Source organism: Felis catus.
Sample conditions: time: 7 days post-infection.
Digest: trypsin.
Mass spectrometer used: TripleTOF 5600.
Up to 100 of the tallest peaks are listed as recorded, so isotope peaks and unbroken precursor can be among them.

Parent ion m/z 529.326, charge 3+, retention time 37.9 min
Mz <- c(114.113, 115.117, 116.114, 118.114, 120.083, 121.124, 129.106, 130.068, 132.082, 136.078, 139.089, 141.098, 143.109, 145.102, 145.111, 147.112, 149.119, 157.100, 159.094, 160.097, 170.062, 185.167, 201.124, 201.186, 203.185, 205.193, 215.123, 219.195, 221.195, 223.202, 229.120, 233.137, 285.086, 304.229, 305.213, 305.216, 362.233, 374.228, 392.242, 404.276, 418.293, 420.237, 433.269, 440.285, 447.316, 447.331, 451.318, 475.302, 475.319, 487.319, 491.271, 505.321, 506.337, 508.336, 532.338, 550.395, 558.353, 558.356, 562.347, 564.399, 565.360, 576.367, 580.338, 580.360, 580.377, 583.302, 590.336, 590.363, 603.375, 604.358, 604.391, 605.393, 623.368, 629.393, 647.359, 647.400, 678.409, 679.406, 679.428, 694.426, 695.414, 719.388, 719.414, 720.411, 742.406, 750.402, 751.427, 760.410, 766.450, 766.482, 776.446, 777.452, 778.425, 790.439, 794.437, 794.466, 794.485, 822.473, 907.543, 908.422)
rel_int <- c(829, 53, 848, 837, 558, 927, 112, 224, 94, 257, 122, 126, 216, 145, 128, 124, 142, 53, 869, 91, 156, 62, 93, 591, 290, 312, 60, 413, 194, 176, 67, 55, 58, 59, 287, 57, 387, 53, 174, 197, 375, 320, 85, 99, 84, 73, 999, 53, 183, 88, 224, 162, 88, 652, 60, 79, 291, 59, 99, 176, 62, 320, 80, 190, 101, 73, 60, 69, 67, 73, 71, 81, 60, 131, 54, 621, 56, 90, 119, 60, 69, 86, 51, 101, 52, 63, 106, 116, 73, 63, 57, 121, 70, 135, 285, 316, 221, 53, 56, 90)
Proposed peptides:
* (itraq8)-GITAFIVEK(itraq8) | firm, 99%
Intensity explained: 34%
Bonds covered: 8 of 8
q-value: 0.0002
Protein's organism: Felis catus
Neutral mass: 1584.956 Da
Ions assigned: y1 451.318 | y2 580.360 | y3 679.428 | b1 362.233 | b2 475.319 | b3 576.367 | b4 647.400 | b5 794.466 | b6 907.543 | y2-H2O 562.347 | y8-NH3^2 604.358 | b3-H2O 558.356 | b4-H2O 629.393 | b5-H2O 776.446 | a2 447.316 | tag ion 305.213 | tag reporter 114.113 | tag reporter 115.117 | tag reporter 116.114 | tag reporter 118.114